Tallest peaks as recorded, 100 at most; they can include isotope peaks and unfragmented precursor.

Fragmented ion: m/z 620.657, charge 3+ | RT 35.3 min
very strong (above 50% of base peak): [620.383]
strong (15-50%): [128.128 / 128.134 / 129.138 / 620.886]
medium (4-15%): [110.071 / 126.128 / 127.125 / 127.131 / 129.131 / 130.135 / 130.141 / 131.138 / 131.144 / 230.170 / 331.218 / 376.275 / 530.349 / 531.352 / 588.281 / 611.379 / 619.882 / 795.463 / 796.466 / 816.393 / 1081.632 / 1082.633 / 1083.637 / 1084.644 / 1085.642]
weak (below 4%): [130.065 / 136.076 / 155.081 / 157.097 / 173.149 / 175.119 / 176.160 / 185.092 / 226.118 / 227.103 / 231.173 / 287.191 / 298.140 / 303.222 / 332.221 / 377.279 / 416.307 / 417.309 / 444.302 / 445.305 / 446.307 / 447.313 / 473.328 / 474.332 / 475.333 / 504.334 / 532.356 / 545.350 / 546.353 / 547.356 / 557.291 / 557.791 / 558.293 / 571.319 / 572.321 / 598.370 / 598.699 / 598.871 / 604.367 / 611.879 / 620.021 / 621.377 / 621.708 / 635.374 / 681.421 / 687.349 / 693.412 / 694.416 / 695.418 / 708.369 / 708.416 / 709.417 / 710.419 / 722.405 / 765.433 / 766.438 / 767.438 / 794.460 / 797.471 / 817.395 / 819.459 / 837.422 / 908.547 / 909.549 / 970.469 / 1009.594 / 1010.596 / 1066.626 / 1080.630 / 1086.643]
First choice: [TMT6plex]-DQDVEPGAPSMGAK[TMT6plex] (high, 90%)
Modifications: a TMT 6/10/11-plex tag on the N-terminus and a TMT 6/10/11-plex tag on K14 | Elemental formula: C73[13C]8H132N18[15N]2O27S | Calculated mass: 1858.9501 Da | Backbone bonds with an ion: 9 of 13 | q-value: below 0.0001 | Protein match: Bifunctional glutamate/proline--tRNA ligase (Eprs1, Q8CGC7) | Residues: 1464-1477 | Taxon: Mus musculus | Measured neutral mass: 1858.949 Da
Peak labels: y1 376.275, y3 504.334, y4 635.374, y5 722.405, y6 819.459, b3 588.281, b4 687.349, b5 816.393, b7 970.469, cleaved tag 230.170, tag reporter 126.128, tag reporter 127.125, tag reporter 127.131, tag reporter 128.128, tag reporter 128.134, tag reporter 129.131, tag reporter 129.138, tag reporter 130.135, tag reporter 130.141, tag reporter 131.138, tag reporter 131.144, cleaved tag M+1 231.173, y1 M+1 377.279, b5 M+1 817.395

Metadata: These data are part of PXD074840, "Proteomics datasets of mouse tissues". Species: Mus musculus. Conditions of this sample: strain: C57BL/6N; sex: male and female mixed in TMT set. The digestion used trypsin. These are HCD spectra acquired on Orbitrap Exploris 240.